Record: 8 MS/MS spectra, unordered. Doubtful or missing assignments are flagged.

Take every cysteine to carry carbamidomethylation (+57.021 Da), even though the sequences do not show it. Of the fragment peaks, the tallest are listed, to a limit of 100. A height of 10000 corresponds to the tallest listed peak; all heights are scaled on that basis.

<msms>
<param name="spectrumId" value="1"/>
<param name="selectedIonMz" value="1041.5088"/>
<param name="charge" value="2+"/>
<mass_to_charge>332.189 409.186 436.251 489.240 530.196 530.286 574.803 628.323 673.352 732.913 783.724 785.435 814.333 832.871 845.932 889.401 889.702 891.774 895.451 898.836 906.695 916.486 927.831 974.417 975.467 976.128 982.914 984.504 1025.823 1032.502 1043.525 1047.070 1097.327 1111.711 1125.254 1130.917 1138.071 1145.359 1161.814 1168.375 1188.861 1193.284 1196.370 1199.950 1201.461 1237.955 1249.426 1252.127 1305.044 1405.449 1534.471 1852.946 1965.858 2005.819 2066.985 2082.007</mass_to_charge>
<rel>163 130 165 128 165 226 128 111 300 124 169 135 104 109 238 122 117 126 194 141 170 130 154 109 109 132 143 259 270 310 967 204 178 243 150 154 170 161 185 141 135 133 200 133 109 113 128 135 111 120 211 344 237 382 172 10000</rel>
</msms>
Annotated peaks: 530.20 -> b4, 975.47 -> y17-H2O(2+), 984.50 -> y17(2+), 1032.50 -> prec-H2O(2+), 1852.95 -> y16, 2082.01 -> prec
Assignment: NDYHSCLLTSAIYALQGR
Reliability: 0.60
Other possibilities: none
Observed mass: 2081.003 Da

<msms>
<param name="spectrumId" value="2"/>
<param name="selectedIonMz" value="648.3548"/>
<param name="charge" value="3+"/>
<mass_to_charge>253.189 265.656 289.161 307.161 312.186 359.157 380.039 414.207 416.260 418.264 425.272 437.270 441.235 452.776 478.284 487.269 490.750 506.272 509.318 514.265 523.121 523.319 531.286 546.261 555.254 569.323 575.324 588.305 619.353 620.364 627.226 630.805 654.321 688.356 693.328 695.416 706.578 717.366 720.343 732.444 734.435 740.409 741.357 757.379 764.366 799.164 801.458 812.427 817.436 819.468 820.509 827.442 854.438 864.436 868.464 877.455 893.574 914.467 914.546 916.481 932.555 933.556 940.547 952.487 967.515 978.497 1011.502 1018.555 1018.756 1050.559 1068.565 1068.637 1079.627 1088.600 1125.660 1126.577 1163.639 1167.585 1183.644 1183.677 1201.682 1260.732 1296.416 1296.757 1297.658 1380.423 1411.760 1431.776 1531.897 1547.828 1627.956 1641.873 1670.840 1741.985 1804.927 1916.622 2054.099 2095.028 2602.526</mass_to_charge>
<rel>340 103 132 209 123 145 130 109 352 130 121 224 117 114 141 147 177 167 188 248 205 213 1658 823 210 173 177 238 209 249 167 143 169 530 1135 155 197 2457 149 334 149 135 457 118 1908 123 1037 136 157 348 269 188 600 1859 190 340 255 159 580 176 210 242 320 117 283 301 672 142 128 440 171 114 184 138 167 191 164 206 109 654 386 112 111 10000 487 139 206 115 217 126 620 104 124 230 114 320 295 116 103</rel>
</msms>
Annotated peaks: 416.26 -> y3, 506.27 -> b5, 514.27 -> y4-NH3, 531.29 -> y4, 619.35 -> b6, 717.37 -> y5, 732.44 -> b7, 801.46 -> b8-H2O, 819.47 -> b8, 864.44 -> y6, 914.55 -> b9-H2O, 932.56 -> b9, 933.56 -> b9 iso1, 1011.50 -> y7, 1079.63 -> b10
Assignment: LGPHTILSLFFWDQLR
Reliability: 0.99
Other possibilities: none
Modified residues: none; Source protein: Solute carrier family 25 member 35 (Slc25a35, Q5SWT3); Position in protein: 277-292; Observed mass: 1942.043 Da

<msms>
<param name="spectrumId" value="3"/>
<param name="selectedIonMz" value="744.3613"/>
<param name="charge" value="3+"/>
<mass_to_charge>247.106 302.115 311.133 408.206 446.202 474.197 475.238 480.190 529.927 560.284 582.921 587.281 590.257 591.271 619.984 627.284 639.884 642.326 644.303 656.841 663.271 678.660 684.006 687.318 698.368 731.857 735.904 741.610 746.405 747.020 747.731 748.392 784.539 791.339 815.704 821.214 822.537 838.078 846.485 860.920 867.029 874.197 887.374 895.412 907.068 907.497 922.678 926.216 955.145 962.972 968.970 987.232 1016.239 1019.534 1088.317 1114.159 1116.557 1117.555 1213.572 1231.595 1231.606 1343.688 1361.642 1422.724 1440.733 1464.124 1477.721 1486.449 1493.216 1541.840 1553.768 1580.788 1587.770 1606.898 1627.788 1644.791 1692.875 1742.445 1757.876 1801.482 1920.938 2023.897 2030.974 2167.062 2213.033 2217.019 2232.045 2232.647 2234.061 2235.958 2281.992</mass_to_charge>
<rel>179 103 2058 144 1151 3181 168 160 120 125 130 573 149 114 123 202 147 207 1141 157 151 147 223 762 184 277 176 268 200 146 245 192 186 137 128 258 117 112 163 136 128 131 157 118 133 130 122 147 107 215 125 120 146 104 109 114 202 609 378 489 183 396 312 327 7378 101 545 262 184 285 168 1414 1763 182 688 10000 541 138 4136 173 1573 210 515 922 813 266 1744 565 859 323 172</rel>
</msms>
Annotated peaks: 302.12 -> int. GM[Oxidation]P, 311.13 -> b3, 408.21 -> y6(2+), 446.20 -> a4, 474.20 -> b4, 475.24 -> y3, 587.28 -> b5, 644.30 -> b6, 687.32 -> y5, 791.34 -> b7, 1116.56 -> y9, 1213.57 -> y10-NH3, 1343.69 -> y11, 1422.72 -> y12-H2O, 1440.73 -> y12, 1580.79 -> y14-CH4SO, 1587.77 -> y13, 1644.79 -> y14, 1757.88 -> y15, 1920.94 -> y16, 2030.97 -> y17-H2O
Assignment: [Gln->pyro-Glu]-QAQYLGM[Oxidation]PINGPFKPDHYR
Reliability: 0.99
Other possibilities: none
Modified residues: cyclisation to pyroglutamate on the N-terminus and oxidation on M7; Observed mass: 2230.062 Da

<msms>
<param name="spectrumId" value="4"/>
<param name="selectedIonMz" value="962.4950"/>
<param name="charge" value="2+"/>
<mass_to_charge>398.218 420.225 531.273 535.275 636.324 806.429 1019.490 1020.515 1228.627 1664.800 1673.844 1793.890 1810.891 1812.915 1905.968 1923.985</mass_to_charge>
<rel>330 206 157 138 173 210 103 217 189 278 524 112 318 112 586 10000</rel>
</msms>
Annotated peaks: 398.22 -> b3, 420.23 -> y3, 535.28 -> b4, 636.32 -> b5, 806.43 -> b7, 1019.49 -> y8, 1020.52 -> b9, 1228.63 -> b11, 1664.80 -> b14, 1673.84 -> y14, 1793.89 -> y15-NH3, 1810.89 -> y15, 1923.99 -> prec
Assignment: IHFHTGLVDAHLYCLK
Reliability: 0.99
Other possibilities: none
Modified residues: only the fixed ones; Source protein: Translation initiation factor eIF2B subunit gamma (Eif2b3, B1AUN2); Position in protein: 193-208; Observed mass: 1922.975 Da

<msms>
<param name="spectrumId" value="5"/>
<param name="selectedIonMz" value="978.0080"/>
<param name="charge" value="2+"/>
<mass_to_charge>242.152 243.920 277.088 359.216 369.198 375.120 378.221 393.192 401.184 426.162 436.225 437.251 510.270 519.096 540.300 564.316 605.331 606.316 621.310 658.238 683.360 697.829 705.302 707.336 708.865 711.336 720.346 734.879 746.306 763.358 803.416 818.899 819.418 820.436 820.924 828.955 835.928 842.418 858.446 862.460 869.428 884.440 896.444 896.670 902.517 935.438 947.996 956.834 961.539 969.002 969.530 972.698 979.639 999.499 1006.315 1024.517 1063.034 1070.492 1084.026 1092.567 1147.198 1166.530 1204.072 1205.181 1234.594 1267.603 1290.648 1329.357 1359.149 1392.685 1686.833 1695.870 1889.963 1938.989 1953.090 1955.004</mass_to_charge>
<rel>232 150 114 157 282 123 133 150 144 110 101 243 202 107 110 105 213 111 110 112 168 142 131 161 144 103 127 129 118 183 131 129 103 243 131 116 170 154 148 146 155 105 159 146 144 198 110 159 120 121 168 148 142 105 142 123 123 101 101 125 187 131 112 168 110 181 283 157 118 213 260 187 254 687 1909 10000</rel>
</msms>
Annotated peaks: 369.20 -> y3, 564.32 -> b5, 605.33 -> y5, 819.42 -> y15(2+), 862.46 -> y8, 961.54 -> y9, 969.00 -> prec-H2O(2+), 1290.65 -> y12, 1955.00 -> prec
Assignment: FLGFVTAEEVTGVHVHGR
Reliability: 0.90
Other possibilities: none
Modified residues: none; Source protein: Zinc finger, MYM domain containing 1 (Zmym1, Q3TJB1); Position in protein: 520-537; Observed mass: 1954.001 Da

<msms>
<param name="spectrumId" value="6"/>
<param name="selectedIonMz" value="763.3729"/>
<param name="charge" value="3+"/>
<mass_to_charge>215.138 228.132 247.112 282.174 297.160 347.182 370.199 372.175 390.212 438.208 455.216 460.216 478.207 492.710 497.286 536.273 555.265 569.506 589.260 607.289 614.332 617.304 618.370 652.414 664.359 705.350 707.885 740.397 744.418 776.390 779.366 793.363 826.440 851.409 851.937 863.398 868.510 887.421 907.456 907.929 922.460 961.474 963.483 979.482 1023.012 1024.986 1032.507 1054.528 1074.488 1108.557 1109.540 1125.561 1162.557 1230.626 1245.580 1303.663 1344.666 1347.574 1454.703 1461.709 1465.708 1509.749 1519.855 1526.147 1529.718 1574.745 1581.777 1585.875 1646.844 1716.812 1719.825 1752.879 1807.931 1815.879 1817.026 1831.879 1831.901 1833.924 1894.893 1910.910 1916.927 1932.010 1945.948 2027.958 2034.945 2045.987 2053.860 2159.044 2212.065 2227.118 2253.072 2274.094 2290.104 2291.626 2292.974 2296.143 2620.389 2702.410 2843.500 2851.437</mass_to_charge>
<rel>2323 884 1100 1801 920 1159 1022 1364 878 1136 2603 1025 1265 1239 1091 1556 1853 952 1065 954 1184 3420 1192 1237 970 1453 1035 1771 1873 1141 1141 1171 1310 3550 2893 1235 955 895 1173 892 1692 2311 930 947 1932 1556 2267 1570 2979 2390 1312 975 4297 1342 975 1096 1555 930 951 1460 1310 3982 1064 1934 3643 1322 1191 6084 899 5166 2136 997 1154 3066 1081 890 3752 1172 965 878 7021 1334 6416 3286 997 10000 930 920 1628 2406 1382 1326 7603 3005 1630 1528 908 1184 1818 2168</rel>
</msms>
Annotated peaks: 215.14 -> a2, 372.18 -> b3, 455.22 -> b4-H2O, 555.27 -> b10-NH3(2+), 617.30 -> y5, 779.37 -> y13-NH3(2+), 851.41 -> b8, 961.47 -> b9-H2O, 979.48 -> b9, 1108.56 -> b10-H2O, 1109.54 -> b10-NH3, 1162.56 -> y10, 1574.75 -> y13, 1581.78 -> y14-CH4SO, 1716.81 -> y15, 1815.88 -> y16, 1916.93 -> y17, 2027.96 -> y18-H2O, 2045.99 -> y18, 2159.04 -> y19
Assignment: ELETVAAHQFPDVSFSM[Oxidation]VHK
Reliability: 0.99
Other possibilities: none
Modified residues: oxidation on M17; Source protein: BOS complex subunit NCLN (Ncln, Q8VCM8); Position in protein: 340-359; Observed mass: 2287.097 Da

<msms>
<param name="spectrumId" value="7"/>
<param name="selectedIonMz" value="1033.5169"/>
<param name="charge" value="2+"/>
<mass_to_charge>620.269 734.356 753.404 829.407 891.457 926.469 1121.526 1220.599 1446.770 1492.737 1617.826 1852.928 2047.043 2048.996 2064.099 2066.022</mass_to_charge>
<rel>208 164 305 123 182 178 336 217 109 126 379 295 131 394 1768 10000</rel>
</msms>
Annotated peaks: 620.27 -> b6, 753.40 -> y6, 829.41 -> b8-NH3, 926.47 -> y16(2+), 1121.53 -> y9, 1220.60 -> y10, 1446.77 -> y12, 1617.83 -> y14, 2066.02 -> prec
Assignment: VDAYGNLLVCAHGFNFIR
Reliability: 0.90
Other possibilities: none
Modified residues: only the fixed ones; Source protein: Cytosolic purine 5'-nucleotidase (Nt5c2, Q3V1L4); Position in protein: 112-129; Observed mass: 2065.019 Da

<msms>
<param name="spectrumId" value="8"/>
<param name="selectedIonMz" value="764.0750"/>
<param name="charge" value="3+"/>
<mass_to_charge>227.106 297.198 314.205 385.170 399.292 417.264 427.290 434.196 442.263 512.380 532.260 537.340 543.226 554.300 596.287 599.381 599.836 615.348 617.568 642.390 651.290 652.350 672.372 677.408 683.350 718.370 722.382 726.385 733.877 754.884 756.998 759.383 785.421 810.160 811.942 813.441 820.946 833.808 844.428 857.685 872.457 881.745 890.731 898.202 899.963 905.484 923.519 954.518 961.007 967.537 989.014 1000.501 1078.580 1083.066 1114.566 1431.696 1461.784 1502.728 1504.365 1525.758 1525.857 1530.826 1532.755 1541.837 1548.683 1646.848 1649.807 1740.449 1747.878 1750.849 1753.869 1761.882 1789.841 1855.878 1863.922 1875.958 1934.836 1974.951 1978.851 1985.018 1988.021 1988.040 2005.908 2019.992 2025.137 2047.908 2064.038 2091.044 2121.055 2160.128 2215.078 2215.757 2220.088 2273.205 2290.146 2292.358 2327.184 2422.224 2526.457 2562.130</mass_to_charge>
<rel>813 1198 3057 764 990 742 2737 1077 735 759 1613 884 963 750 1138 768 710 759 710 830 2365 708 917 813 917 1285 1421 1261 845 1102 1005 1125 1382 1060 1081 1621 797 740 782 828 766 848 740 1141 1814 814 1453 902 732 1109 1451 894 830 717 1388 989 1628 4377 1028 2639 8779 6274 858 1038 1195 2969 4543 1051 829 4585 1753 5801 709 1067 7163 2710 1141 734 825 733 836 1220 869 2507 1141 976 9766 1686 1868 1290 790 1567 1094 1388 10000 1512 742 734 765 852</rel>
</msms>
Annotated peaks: 314.21 -> b3, 427.29 -> b4, 651.29 -> y12-NH3(2+), 726.39 -> y20(3+), 989.01 -> y18(2+), 1431.70 -> y13, 1502.73 -> y14, 1649.81 -> y15, 1750.85 -> y16, 1863.92 -> y17, 1988.02 -> b18, 2064.04 -> y19, 2160.13 -> y20-NH3
Assignment: LLSLLTFALQSIDNSHSM[Oxidation]VGK
Reliability: 0.90
Other possibilities: none
Modified residues: oxidation on M18; Source protein: Mitogen-activated protein kinase kinase kinase 1 (Map3k1, P53349); Position in protein: 790-810; Observed mass: 2289.203 Da

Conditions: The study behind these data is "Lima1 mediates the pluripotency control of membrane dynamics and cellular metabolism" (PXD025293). Sample organism: Mus musculus. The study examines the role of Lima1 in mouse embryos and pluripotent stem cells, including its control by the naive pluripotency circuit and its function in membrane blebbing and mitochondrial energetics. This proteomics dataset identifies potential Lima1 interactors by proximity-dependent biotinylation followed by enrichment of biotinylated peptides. Enzyme: trypsin. Instrument for these spectra: timsTOF Pro. Multiply charged fragments may be listed at their singly charged m/z, since the data were charge-deconvoluted.